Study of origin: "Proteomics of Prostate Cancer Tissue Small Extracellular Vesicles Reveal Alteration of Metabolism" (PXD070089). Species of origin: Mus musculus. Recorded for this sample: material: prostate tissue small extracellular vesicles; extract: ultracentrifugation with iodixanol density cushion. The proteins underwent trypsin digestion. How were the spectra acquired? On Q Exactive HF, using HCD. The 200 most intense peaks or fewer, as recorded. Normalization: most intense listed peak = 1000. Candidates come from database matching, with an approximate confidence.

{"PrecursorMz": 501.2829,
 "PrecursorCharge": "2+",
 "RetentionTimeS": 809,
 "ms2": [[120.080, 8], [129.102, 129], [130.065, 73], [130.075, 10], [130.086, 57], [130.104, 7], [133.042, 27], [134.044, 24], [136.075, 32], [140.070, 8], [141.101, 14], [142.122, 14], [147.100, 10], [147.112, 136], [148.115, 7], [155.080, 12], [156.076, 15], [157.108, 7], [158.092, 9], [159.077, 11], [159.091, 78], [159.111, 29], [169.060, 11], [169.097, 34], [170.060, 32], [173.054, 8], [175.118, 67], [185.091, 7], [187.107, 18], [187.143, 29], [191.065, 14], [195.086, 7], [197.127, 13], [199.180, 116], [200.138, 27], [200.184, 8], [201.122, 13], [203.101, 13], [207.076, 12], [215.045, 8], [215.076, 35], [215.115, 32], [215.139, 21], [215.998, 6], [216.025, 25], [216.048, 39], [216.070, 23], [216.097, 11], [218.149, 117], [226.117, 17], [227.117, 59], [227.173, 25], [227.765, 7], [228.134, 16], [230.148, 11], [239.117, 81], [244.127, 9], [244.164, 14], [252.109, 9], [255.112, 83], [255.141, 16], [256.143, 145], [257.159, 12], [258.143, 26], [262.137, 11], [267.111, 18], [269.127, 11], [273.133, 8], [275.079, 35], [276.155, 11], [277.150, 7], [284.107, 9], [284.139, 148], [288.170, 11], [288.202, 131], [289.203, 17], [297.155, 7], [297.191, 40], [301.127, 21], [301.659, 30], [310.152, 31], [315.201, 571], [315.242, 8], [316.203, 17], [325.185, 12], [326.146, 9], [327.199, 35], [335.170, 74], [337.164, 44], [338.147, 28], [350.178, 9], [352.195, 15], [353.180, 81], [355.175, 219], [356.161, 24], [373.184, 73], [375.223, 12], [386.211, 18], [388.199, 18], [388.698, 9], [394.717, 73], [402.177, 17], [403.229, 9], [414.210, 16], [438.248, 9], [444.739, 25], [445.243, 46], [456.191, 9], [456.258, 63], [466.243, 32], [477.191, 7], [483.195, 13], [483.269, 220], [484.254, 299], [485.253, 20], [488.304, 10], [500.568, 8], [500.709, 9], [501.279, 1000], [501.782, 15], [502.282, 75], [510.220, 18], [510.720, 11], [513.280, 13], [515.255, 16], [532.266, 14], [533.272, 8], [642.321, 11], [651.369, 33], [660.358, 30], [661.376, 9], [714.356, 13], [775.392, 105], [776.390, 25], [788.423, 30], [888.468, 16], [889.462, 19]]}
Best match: IIDKEDLR, moderate, 75%
Observed mass: 1000.551 Da
Ions assigned: [(157.108, "y1-18"), (158.092, "y1-17"), (175.118, "y1"), (199.180, "a2"), (200.184, "a2 13C"), (227.173, "b2"), (288.202, "y2"), (289.203, "y2 13C"), (388.199, "y6^2+"), (388.698, "y6^2+ 13C"), (403.229, "y3"), (444.739, "y7^2+"), (501.279, "precursor^2+"), (501.782, "precursor^2+ 13C"), (532.266, "y4"), (533.272, "y4 13C"), (660.358, "y5"), (714.356, "b6"), (775.392, "y6"), (776.390, "y6 13C"), (888.468, "y7")]